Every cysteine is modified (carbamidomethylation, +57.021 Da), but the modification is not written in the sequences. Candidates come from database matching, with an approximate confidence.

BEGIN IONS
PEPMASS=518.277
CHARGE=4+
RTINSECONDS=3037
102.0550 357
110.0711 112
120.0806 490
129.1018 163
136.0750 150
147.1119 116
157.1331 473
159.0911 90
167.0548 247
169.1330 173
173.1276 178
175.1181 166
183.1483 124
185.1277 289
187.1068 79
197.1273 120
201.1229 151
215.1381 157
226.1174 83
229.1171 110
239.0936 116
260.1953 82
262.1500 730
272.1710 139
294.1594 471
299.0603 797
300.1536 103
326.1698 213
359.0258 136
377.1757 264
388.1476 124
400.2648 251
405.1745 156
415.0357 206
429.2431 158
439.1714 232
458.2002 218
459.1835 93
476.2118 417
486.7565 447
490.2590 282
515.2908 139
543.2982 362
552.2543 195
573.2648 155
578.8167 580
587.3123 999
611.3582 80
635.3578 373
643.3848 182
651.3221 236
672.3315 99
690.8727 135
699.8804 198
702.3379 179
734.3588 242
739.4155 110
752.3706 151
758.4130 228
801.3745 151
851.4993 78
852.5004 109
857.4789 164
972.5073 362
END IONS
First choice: QEFAPVELAIDVDKDKPR 99%
Formula: C92H148N24O30
Backbone bonds with an ion: 15 of 17
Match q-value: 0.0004
Protein: Titin-like isoform X3 (LOC116288075, A0A6P8HDK5)
Residues: 4085-4102
Measured neutral mass: 2069.079 Da
Order not fixed by the main ion series: Q1-F3
Peaks accounted for: 102.06 [imm E]; 120.08 [imm F]; 157.13 [int(LA-CO)]; 169.13 [int(PV-CO)]; 175.12 [y1]; 185.13 [int(LA)]; 197.13 [int(PV)]; 201.12 [int(VE-CO)]; 229.12 [int(VE)]; 272.17 [y2]; 300.15 [int(AID)]; 326.17 [int(PVE)]; 377.18 [a3]; 388.15 [b3-NH3]; 400.26 [y3]; 405.17 [b3]; 429.24 [y7²⁺]; 458.20 [b4-H2O]; 459.18 [b4-NH3]; 476.21 [b4]; 486.76 [y8²⁺]; 515.29 [y4]; 543.30 [y9²⁺]; 573.26 [b5]; 578.82 [y10²⁺]; 635.36 [y11²⁺]; 643.38 [y5]; 672.33 [b6]; 690.87 [y12-H2O²⁺]; 699.88 [y12²⁺]; 758.41 [y6]; 801.37 [b7]; 857.48 [y7]; 972.51 [y8]

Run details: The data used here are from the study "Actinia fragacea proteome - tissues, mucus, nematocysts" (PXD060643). The material is from Actinia fragacea. Sample conditions: extract: SDT buffer protein extract, trypsin digest. Proteins were digested with trypsin. Instrument = Q Exactive HF; fragmentation = HCD.